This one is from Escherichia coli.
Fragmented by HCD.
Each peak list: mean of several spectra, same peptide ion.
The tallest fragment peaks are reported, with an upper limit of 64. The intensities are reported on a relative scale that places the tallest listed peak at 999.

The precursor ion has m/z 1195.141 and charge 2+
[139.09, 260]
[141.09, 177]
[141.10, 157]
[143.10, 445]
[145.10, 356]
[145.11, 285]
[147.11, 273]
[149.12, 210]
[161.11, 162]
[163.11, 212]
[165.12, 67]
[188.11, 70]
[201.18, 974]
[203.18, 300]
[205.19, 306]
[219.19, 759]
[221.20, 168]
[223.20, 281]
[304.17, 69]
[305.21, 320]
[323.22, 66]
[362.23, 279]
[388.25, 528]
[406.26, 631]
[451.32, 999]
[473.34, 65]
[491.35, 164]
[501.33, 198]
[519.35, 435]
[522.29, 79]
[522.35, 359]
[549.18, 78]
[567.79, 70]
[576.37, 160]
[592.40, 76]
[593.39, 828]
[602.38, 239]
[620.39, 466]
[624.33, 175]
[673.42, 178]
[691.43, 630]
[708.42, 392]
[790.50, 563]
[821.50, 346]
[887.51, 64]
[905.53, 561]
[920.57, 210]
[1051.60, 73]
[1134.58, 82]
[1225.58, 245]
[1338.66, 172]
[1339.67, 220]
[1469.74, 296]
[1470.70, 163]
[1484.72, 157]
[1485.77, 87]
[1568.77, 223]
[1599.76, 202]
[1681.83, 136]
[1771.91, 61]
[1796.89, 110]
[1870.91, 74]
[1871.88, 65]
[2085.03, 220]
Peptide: [+304.2054]-TLTAVDC[+57.0215]C[+57.0215]LMVIDAAK[+304.2054], secure
Modified residues: an iTRAQ 8-plex tag on the N-terminus, carbamidomethylation on C7, carbamidomethylation on C8 and an iTRAQ 8-plex tag on K16; Molecular formula: C88[13C]14H177N25[15N]2O31S3; Theoretical neutral mass: 2388.2676 Da; Intensity explained: 57%; Bonds covered: 14 of 15; Organism: Escherichia coli; Order not fixed by the main ion series: none
Annotation: intact tag 305.21; b1 406.26; y1 451.32; a2 491.35; b2-H2O 501.33; b2 519.35; y2 522.35; internal DC[+57.0215]C[+57.0215]L 549.18; y3-NH3 576.37; a3 592.40; y3 593.39; b3-H2O 602.38; b3 620.39; b4-H2O 673.42; b4 691.43; y4 708.42; b5 790.50; y5 821.50; b6-H2O 887.51; b6 905.53; y6 920.57; y7 1051.60; b8 1225.58; b9 1338.66; b9+i 1339.67; b10 1469.74; y10 1484.72; b11 1568.77; y11 1599.76; b12 1681.83; b13 1796.89; y14 1870.91